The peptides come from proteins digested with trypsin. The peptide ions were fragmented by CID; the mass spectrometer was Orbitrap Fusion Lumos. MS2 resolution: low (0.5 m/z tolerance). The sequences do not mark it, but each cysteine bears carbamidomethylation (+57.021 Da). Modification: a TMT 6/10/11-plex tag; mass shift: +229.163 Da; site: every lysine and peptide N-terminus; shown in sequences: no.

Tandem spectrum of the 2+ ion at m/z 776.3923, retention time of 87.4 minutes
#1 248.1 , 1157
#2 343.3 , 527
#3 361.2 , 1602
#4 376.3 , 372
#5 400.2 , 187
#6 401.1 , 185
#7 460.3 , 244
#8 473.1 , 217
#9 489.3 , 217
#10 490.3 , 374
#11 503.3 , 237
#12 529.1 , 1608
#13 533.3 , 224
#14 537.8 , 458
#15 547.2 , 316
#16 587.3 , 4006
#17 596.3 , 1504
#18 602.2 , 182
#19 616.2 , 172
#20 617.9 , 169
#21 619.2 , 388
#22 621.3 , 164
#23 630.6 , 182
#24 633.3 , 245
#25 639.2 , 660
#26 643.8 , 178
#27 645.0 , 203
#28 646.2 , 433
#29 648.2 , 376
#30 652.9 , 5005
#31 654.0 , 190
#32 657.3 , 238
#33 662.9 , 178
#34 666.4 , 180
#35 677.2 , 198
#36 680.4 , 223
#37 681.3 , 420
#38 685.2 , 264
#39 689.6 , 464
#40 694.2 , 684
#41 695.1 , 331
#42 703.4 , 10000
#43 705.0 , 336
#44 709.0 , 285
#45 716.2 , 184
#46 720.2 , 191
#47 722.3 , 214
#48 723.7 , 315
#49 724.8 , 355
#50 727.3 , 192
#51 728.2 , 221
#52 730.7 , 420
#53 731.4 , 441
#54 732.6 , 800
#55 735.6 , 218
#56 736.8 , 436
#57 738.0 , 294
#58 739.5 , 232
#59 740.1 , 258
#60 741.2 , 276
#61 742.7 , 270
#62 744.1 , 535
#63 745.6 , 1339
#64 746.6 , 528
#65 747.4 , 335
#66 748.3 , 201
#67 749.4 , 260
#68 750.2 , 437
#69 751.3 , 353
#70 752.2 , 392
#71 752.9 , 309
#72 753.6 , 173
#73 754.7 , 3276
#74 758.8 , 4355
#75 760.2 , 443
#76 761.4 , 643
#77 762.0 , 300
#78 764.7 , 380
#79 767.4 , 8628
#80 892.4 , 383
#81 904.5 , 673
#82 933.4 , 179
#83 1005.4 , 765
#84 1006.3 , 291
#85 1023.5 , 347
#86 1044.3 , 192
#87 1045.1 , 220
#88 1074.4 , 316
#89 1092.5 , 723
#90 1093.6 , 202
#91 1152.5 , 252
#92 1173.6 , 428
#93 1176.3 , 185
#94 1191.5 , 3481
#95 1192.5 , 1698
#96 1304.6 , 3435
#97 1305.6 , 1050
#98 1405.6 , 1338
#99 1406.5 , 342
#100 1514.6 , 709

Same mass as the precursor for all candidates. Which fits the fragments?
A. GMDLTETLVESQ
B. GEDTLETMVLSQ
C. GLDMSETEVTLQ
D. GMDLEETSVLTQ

D: GMDLEETSVLTQ.

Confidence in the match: 99%
Peak assignments: 767.4 [precursor-18^2], 1191.5 [b9], 1304.6 [b10], 1192.5 [b9 iso1], 361.2 [y3], 1405.6 [b11], 248.1 [y2], 1305.6 [b10 iso1], 1005.4 [b7], 1092.5 [b8], 904.5 [b6], 343.3 [y3-18], 646.2 [b4], 1173.6 [b9-18], 1406.5 [b11 iso1], 747.4 [a5], 547.2 [y5], 1074.4 [b8-18], 1006.3 [b7 iso1], 460.3 [y4], 533.3 [b3], 1093.6 [b8 iso1], 400.2 [b2-18]